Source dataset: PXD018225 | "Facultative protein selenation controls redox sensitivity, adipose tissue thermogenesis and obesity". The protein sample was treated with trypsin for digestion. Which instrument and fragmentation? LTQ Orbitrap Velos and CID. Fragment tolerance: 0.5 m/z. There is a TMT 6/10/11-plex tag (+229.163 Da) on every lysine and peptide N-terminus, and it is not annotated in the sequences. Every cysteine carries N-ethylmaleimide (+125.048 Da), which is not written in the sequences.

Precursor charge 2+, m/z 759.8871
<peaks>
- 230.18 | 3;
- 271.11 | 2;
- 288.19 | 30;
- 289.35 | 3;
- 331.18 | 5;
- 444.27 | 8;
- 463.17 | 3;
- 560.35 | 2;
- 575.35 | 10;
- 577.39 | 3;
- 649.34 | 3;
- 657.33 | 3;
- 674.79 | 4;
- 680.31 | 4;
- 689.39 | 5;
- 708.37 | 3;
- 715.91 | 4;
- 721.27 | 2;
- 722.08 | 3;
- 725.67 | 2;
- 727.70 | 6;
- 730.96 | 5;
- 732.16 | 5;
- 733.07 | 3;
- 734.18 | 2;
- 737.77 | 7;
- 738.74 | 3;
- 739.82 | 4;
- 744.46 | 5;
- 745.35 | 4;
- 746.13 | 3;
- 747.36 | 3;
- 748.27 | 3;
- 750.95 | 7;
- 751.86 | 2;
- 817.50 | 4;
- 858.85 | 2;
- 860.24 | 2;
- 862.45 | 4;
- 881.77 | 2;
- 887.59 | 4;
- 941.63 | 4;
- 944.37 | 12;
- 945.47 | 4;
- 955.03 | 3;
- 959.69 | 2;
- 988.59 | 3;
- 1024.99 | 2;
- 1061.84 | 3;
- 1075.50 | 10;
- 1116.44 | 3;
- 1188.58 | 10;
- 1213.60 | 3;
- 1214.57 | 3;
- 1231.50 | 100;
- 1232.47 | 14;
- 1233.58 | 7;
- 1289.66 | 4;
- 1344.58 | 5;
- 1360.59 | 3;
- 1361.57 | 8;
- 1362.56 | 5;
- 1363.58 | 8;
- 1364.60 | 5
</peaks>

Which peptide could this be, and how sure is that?
1. TLMGQCQDLR (secure, 99%)

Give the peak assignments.
271.11 -> y2-17 | 288.19 -> y2 | 331.18 -> b1 | 444.27 -> b2 | 575.35 -> b3 | 750.95 -> parent-18^2 | 944.37 -> y7 | 945.47 -> y7 isotope | 988.59 -> b6 | 1075.50 -> y8 | 1116.44 -> b7 | 1188.58 -> y9 | 1213.60 -> b8-18 | 1214.57 -> b8-17 | 1231.50 -> b8 | 1232.47 -> b8 isotope | 1344.58 -> b9

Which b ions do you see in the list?
b1, b2, b3, b6, b7, b8 and b9.

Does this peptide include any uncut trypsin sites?
No missed cleavages.